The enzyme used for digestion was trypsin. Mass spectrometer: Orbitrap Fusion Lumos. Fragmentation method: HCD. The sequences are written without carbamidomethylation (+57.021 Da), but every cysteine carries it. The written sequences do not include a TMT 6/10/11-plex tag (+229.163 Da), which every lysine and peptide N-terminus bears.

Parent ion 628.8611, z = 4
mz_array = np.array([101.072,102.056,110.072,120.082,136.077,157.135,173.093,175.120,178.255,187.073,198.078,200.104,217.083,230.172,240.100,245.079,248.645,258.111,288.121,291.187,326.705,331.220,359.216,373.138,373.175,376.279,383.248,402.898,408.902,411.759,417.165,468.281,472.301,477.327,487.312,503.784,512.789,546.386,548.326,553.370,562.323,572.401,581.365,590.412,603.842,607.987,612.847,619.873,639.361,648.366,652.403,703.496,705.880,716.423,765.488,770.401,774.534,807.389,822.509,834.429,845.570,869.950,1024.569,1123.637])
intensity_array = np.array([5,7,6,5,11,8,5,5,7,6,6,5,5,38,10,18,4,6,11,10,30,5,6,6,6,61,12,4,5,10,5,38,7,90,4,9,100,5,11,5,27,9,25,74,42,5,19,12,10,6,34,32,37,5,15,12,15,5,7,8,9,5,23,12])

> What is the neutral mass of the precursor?
2511.415 Da, i.e. (m/z − 1.00728) × 4.

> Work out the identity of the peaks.
376.279: y1 +K, 477.327: y2 +T, 590.412: y3 +L, 703.496: y4 +I, 774.534: y5 +A, 845.570: y6 +A, 331.220: b1 +T, 468.281: b2 +H, 581.365: b3 +I, 291.187: b3(2+), 652.403: b4 +A, 326.705: b4(2+), 765.488: b5 +L, 383.248: b5(2+), 822.509: b6 +G, 411.759: b6(2+), 1024.569: b8 +SD, 512.789: b8(2+), 1123.637: b9 +V, 562.323: b9(2+), 612.847: b10(2+) +T, 648.366: b11(2+) +A, 705.880: b12(2+) +D, 770.401: b13(2+) +E, 834.429: b14(2+) +Q, 869.950: b15(2+) +A, 572.401: y3-18, 503.784: b8-18(2+), 603.842: b10-18(2+), 639.361: b11-18(2+), 553.370: a3, 173.093: int. TA, 187.073: int. AD, 200.104: int. QA, 217.083: int. DE-28, 240.100: int. EQ-18, 245.079: int. DE, 258.111: int. EQ, 288.121: int. TAD, 373.138: int. DEQ, 373.175: int. LGSD, 417.165: int. TADE, 101.072: Imm-Q, 102.056: Imm-E, 110.072: Imm-H, 230.172: whole tag

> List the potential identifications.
{"THIALGSDVTADEQAAILTK": "99%"}

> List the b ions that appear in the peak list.
b1, b2, b3, b4, b5, b6, b8, b9, b10, b11, b12, b13, b14 and b15.

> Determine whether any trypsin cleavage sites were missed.
Missed cleavages: none.